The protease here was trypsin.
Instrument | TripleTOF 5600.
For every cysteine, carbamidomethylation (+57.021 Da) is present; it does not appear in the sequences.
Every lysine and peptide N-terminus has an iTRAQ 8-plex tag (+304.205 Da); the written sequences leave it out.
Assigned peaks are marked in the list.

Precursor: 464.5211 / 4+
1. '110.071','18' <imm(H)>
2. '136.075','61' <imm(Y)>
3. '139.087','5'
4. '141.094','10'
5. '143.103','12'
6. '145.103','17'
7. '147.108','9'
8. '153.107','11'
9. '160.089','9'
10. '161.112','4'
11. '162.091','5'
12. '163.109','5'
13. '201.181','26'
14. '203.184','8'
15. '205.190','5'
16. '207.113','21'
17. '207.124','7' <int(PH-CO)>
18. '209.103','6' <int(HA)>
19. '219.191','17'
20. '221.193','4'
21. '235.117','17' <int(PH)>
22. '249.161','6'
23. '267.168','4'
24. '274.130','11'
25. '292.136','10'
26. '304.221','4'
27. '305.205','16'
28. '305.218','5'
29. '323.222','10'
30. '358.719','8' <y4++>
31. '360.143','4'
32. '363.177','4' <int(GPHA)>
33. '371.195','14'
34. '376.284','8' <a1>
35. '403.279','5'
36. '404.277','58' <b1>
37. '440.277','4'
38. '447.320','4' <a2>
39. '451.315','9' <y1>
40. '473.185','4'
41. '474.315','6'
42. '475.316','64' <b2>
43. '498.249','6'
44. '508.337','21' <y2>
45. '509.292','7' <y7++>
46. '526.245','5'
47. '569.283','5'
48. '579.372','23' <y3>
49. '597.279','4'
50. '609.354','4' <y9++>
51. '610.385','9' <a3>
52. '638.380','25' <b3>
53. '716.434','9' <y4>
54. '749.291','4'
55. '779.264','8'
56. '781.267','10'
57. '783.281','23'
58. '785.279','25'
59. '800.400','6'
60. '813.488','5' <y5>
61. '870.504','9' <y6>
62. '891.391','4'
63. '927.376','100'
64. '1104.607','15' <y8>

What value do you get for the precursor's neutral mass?
Neutral mass = 4 × (m/z − 1.00728) = 1854.055 Da.

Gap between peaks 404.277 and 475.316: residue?
Taking the difference yields 71.039, in agreement with alanine (A), residue mass 71.037.

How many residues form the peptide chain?
It has 12 residues.

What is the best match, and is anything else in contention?
VAYISFGPHAGK
Reliability: 99%

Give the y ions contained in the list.
y1, y2, y3, y4, y5, y6, y7, y8 and y9.

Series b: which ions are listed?
b1, b2 and b3.